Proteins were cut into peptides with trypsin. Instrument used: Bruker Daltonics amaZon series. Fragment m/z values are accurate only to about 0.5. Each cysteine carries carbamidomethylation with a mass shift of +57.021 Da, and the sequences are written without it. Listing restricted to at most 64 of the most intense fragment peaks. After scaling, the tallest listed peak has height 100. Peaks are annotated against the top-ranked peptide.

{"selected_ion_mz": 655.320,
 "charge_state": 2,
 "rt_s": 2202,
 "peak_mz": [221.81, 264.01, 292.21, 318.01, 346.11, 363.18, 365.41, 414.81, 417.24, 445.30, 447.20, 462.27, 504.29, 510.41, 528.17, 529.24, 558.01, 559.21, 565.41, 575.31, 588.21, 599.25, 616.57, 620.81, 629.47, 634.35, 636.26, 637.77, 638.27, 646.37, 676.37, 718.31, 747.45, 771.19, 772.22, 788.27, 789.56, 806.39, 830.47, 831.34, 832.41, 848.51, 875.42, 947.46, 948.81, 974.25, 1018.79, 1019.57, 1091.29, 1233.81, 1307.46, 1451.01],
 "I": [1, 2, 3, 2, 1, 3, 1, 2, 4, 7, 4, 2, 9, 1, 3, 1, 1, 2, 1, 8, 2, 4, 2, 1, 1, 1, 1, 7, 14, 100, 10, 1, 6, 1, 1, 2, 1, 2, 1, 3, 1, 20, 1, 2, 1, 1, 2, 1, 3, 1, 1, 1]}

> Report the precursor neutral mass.
In daltons, 1308.625, from (m/z − 1.00728) × 2.

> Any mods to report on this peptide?
Negative.

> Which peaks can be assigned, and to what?
447.20 y4+
504.29 y5+
575.31 y6+
676.37 y7+
747.45 y8+
848.51 y9+
947.46 y10+
292.21 b2+
363.18 b3+
634.35 b6+
806.39 b8+
831.34 y9-NH3+
445.30 b4-NH3+
646.37 prec-H2O++
832.41 y9-NH3+ iso1

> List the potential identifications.
QYAVTATAGENGK
Estimated probability: 0.99
Other possibilities: none